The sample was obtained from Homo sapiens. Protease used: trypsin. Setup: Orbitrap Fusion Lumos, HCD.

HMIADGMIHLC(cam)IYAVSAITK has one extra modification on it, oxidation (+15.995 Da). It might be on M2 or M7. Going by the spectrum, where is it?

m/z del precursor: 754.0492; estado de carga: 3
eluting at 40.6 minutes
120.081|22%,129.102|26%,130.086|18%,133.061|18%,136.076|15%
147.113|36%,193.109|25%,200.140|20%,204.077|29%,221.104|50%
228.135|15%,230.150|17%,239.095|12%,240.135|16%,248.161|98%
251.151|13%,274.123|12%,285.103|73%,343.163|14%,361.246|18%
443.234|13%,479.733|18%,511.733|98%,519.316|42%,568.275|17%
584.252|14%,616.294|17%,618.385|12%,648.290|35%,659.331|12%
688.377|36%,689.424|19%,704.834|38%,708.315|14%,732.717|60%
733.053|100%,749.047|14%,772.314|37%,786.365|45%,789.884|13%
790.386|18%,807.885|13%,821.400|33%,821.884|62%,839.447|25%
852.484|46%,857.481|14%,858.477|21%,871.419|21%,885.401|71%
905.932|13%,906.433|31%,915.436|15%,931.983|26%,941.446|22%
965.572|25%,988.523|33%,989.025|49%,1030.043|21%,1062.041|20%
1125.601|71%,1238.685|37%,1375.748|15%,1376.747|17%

The answer is M2, corresponding to HM(ox)IADGMIHLC(cam)IYAVSAITK. Putting the modification on M2 matches b(2) at 285.103, y(17)++ at 931.983 and y(18)++ at 988.523; putting it on M7 does not.

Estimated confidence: near certain, 99%
Peak identities: 129.102 is y(1)-H2O | 130.086 is y(1)-NH3 | 136.076 is Imm-Y | 147.113 is y(1) | 221.104 is b(2)-CH4SO | 230.150 is y(2)-H2O | 248.161 is y(2) | 251.151 is internal IH | 274.123 is internal LC(cam) | 285.103 is b(2) | 361.246 is y(3) | 511.733 is b(9)++ | 519.316 is y(5) | 568.275 is b(10)++ | 584.252 is b(5) | 618.385 is y(6) | 648.290 is b(11)++ | 688.377 is y(12)++ | 689.424 is y(7) | 704.834 is b(12)++ | 708.315 is b(7)-CH4SO | 732.717 is prec-CH4SO+++ | 733.053 is prec-CH4SO+++ M+1 | 772.314 is b(7) | 786.365 is b(13)++ | 821.400 is b(8)-CH4SO | 821.884 is b(14)++ | 852.484 is y(8) | 871.419 is b(15)++ | 885.401 is b(8) | 905.932 is b(16)-H2O++ | 931.983 is y(17)++ | 941.446 is b(17)-H2O++ | 965.572 is y(9) | 988.523 is y(18)++ | 989.025 is y(18)++ M+1 | 1030.043 is y(19)-CH4SO++ | 1062.041 is y(19)++ | 1125.601 is y(10) | 1238.685 is y(11) | 1375.748 is y(12) | 1376.747 is y(12) M+1